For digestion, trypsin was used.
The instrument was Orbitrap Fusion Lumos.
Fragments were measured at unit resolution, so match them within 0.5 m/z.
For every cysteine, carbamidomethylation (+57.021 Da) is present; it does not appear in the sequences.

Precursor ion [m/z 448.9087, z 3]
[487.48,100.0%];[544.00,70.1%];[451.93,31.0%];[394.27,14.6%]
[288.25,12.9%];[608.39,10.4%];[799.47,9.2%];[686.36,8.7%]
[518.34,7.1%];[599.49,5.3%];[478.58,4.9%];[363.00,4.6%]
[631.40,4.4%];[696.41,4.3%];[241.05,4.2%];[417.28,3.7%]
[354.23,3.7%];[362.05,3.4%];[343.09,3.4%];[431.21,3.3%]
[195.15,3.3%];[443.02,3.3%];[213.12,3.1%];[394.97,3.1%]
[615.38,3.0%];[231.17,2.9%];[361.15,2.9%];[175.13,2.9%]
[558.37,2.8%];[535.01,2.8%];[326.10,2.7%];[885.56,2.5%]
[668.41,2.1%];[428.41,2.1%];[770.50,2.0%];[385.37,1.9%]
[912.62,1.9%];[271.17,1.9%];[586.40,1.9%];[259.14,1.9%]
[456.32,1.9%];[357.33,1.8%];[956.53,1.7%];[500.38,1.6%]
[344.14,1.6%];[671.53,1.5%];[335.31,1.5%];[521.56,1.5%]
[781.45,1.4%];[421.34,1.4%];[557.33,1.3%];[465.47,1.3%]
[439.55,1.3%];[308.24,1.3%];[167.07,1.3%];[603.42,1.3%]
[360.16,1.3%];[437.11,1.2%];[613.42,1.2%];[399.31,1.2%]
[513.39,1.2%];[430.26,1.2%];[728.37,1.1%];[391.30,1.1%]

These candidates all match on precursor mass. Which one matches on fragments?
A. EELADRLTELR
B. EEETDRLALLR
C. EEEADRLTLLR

A.

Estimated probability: 99%
What each peak is:
- y1, 175.13
- a2, 231.17
- b2-H2O, 241.05
- y2, 288.25
- b3-H2O, 354.23
- y6++, 394.27
- y3, 417.28
- y7++, 451.93
- y8++, 487.48
- y4, 518.34
- y9++, 544.00
- b5, 558.37
- y10-H2O++, 599.49
- y10++, 608.39
- y5, 631.40
- a6, 686.36
- b6-H2O, 696.41
- a7, 799.47